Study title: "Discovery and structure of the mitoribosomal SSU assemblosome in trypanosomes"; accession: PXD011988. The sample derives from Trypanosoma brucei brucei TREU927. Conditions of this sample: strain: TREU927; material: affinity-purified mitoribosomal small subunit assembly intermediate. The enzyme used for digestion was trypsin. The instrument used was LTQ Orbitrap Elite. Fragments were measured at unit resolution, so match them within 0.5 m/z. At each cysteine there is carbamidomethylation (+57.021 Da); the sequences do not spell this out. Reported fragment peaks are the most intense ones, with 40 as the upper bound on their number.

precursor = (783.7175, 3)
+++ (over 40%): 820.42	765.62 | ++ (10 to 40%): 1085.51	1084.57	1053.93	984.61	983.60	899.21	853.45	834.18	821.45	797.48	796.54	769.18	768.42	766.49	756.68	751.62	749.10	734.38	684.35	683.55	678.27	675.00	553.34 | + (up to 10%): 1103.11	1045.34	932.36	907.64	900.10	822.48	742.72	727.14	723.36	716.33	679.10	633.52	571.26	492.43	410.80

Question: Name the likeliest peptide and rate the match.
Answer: {"DQKDPVIGPEWTYPGIYENK": 0.99}

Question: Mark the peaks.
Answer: 410.80 = y7++; 492.43 = y8++; 553.34 = y4; 633.52 = b11++; 675.00 = b12-H2O++; 683.55 = b6; 684.35 = b6 iso1; 723.36 = y6; 749.10 = y12++; 756.68 = b13-H2O++; 765.62 = b13++; 768.42 = y13-H2O++ or a7; 796.54 = b7; 797.48 = b7 iso1; 820.42 = y7; 821.45 = y7 iso1; 834.18 = y14++; 853.45 = b8; 899.21 = b16++; 932.36 = y16++; 983.60 = y8; 984.61 = y8 iso1; 1053.93 = y18++; 1084.57 = y9; 1085.51 = y9 iso1

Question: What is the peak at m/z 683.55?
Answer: At m/z 683.55 the ion is b6, which denotes the first 6 residues (DQKDPV), charge 1+.

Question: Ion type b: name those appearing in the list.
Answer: b6, b7, b8, b11, b13 and b16.